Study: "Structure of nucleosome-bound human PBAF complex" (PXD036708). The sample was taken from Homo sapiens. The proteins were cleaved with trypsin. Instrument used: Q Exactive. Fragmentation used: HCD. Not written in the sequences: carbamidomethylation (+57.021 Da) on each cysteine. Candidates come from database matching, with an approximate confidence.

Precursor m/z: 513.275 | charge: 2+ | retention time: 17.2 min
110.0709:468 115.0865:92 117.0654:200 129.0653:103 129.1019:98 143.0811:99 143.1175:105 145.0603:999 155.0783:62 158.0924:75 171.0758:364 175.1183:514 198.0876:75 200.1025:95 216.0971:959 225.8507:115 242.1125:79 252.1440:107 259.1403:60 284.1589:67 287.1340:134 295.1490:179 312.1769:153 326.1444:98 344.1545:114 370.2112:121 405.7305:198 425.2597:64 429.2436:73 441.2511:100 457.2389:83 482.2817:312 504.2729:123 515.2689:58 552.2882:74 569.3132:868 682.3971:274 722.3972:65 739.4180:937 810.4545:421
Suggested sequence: SGAAGLSGLHR
Reliability: 0.99
Next best: none
Molecular formula: C42H72N16O14
Calculated mass: 1024.5414 Da
Bonds covered: 9 of 10
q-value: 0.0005
Species: Homo sapiens
Stretches of unproven order: S1-G2
Peaks accounted for:
110.0709 468 Imm-H
115.0865 92 int. AA-CO
117.0654 200 a2+
129.0653 103 int. GA
129.1019 98 ?
143.0811 99 int. AA
143.1175 105 ?
145.0603 999 b2+
155.0783 62 ?
158.0924 75 y1-NH3+
171.0758 364 ?
175.1183 514 y1+
198.0876 75 b3-H2O+
200.1025 95 int. GAA
216.0971 959 b3+
225.8507 115 ?
242.1125 79 ?
252.1440 107 ?
259.1403 60 a4+
284.1589 67 ?
287.1340 134 b4+
295.1490 179 y2-NH3+
312.1769 153 y2+
326.1444 98 b5-H2O+
344.1545 114 b5+
370.2112 121 y7++
405.7305 198 y8++
425.2597 64 y3+
429.2436 73 a6+
441.2511 100 y9++
457.2389 83 b6+
482.2817 312 y4+
504.2729 123 precursor-H2O++
515.2689 58 ?
552.2882 74 y5-NH3+
569.3132 868 y5+
682.3971 274 y6+
722.3972 65 y7-NH3+
739.4180 937 y7+
810.4545 421 y8+